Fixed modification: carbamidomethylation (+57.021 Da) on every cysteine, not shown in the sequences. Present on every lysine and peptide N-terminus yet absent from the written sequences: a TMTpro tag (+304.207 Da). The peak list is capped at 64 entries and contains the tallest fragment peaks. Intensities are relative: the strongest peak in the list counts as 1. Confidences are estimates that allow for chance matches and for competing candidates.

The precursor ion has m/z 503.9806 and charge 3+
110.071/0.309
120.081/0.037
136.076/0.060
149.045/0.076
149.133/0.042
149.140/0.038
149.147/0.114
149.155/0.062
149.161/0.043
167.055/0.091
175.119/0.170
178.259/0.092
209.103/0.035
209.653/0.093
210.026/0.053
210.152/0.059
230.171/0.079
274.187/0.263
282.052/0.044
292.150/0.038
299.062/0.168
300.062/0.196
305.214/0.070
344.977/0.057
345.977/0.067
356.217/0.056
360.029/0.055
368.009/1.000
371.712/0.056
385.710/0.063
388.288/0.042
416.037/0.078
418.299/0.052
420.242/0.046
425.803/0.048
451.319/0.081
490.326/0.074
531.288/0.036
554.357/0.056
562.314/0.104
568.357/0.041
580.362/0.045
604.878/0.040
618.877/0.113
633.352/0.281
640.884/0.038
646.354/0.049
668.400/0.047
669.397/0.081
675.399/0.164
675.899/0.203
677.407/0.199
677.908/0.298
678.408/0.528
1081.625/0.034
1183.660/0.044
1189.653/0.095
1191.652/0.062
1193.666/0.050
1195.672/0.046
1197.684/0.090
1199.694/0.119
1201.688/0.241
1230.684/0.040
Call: LKEQEVR
How sure: 90%
Mods: only the fixed ones
Chemical formula: C54[13C]14H118N14[15N]4O19
Mass error: +1.9 ppm
Matched intensity: 12%
Bonds covered: 6 of 6
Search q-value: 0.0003
Protein's organism: Mus musculus
Peak assignments: 175.119 = y1+; 274.187 = y2+; 305.214 = intact tag; 418.299 = b1+; 425.803 = b2++; 490.326 = b3++; 531.288 = y4+; 554.357 = b4++; 618.877 = b5++

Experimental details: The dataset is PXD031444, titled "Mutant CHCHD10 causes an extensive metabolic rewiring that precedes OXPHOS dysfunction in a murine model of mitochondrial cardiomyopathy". This one is from Mus musculus. Conditions of this sample: material: heart. Cleavage enzyme: trypsin. Instrument and fragmentation method: Orbitrap Fusion Lumos, HCD.